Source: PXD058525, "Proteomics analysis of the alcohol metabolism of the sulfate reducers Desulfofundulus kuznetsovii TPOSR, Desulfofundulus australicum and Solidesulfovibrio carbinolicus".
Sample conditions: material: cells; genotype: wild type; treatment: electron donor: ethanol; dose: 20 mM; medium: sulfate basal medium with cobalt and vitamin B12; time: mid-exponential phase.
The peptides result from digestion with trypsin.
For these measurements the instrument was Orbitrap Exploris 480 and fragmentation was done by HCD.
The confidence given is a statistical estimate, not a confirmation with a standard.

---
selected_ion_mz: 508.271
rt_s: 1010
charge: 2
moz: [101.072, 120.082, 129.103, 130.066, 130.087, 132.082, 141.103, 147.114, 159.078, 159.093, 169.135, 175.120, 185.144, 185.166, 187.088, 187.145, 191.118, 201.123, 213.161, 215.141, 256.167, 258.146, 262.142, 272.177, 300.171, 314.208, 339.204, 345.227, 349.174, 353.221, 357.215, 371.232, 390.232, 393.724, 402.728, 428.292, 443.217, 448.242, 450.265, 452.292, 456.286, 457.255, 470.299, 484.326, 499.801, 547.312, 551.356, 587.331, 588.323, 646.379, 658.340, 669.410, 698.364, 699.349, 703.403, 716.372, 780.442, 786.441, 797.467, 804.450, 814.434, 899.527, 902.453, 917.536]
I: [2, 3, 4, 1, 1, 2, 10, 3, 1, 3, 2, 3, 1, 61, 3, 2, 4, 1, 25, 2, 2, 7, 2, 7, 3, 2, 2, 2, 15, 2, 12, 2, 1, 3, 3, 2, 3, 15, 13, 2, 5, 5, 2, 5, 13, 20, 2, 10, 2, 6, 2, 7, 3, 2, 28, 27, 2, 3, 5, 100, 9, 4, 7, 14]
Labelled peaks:
175.120  y(1)
345.227  y(3)
587.331  y(5)
716.372  y(6)
902.453  y(7)
300.171  b(2)
698.364  y(6)-H2O
699.349  y(6)-NH3
443.217  y(7)-NH3²⁺
272.177  a(2)
101.072  Q immonium
159.093  W immonium
Candidate peptides:
  LWENQVAR - fairly high
PTMs: none | Intensity explained: 14% | Bond coverage: 5 of 7 | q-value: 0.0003 | Protein match: Metal-dependent carboxypeptidase (C3Y92_08940, A0A4P6HLB2) | Position in protein: 301-308 | Measured neutral mass: 1014.527 Da | Order not fixed by the main ion series: N4-Q5, V6-A7
Probably co-isolated: VLTGVVVSDK, charge 2, m/z 508.81; its peaks: y(1) 147.114, b(2) 213.161, y(2) 262.142, b(3) 314.208, y(3) 349.174, b(4) 371.232, y(4) 448.242, b(5) 470.299, y(5) 547.312, y(6) 646.379, y(7) 703.403, y(8) 804.450, y(9) 917.536